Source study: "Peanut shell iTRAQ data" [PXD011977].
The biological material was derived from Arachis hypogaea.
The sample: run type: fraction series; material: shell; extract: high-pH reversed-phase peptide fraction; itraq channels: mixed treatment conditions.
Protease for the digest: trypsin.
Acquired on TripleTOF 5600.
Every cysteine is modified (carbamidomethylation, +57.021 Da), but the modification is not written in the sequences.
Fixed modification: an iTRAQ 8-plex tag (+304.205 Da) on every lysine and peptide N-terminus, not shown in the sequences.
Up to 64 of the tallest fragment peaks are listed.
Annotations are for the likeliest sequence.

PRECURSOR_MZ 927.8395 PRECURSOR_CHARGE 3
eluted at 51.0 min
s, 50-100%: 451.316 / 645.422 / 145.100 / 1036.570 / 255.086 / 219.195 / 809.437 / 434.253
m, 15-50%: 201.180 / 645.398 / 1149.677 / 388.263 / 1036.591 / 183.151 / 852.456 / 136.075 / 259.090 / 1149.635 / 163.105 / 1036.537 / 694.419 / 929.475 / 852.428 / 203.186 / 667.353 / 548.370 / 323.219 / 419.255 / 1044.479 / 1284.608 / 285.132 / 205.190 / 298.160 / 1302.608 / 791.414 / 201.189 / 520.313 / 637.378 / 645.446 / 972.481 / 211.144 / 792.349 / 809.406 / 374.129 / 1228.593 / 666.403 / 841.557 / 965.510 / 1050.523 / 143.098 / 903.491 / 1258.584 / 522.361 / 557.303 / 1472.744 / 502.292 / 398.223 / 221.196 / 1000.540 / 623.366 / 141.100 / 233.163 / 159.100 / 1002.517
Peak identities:
451.316	y1 +K
548.370	y2 +P
645.422	y3 +P
323.219	y3++
841.557	y5 +PV
419.255	b1 +N
520.313	b2 +T
852.456	b5 +FAN
1036.570	b7 +LA
1149.677	b8 +L
502.292	b2-H2O
Suggested sequence: NTFANLALPLFSM[Oxidation]AEPVPPK
ID confidence: high
Other possibilities: nothing close
Modifications: oxidation on M13; Elemental formula: C115[13C]14H205N29[15N]2O34S; Calculated monoisotopic mass: 2780.5396 Da; Error: -15.4 ppm; Matched intensity: 25%; Backbone bonds with an ion: 9 of 19; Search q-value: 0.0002; Precursor neutral mass: 2780.497 Da; Order not fixed by the main ion series: F3-N5, L6-A7, P9-E15, P16-V17